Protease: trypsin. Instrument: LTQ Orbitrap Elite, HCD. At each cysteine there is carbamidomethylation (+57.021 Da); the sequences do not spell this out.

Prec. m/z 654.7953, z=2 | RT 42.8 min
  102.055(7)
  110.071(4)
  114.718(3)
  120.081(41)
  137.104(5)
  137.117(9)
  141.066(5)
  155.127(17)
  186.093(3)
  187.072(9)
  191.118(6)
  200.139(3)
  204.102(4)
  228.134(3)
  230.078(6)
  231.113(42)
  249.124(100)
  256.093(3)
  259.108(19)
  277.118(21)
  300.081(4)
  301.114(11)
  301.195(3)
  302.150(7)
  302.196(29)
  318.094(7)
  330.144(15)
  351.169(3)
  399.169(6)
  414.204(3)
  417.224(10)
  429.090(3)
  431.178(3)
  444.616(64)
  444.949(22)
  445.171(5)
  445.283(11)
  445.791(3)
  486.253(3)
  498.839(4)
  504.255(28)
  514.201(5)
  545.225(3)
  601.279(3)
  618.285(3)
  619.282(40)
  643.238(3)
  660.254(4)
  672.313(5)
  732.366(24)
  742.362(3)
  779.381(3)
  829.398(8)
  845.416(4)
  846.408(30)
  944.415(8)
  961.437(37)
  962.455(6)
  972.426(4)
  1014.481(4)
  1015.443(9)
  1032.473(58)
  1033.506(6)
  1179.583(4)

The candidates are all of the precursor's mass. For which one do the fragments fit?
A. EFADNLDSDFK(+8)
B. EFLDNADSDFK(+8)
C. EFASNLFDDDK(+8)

Best fit: A
The number of matched b and y ions is 10 for A, 7 for B and 4 for C.

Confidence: almost certain, 99%
Fragment assignments:
155.127 y1
302.196 y2
417.224 y3
504.255 y4
619.282 y5
732.366 y6
846.408 y7
961.437 y8
1032.473 y9
277.118 b2
137.117 y1-H2O
944.415 y8-NH3
1015.443 y9-NH3
259.108 b2-H2O
330.144 b3-H2O
445.171 b4-H2O
102.055 a1
249.124 a2
187.072 AD internal
200.139 NL-CO internal
228.134 NL internal
230.078 DN internal
300.081 DSD-H2O internal
301.114 ADN internal
318.094 DSD internal
431.178 LDSD internal
120.081 imm. F